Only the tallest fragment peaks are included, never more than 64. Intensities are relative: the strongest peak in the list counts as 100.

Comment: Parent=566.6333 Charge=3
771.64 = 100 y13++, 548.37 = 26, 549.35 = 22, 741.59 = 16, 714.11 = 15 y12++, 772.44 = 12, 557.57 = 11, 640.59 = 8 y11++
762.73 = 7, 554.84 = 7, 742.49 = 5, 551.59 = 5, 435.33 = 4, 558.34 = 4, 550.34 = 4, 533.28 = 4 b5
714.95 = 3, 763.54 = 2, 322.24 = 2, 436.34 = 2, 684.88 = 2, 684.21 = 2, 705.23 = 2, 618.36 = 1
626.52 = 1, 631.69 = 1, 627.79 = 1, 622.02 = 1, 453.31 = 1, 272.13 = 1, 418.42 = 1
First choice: GVDFNTATFTDILKR
Match confidence: 0.99
Molecular formula: C76H120N20O24
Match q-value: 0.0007
Residues whose order the peaks leave open: G1-V2, T6-R15

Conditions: The specimen is from Arabidopsis thaliana. Enzyme used for proteolysis: trypsin. Analysis was carried out on LTQ Orbitrap Velos. Fragment m/z values are accurate only to about 0.5.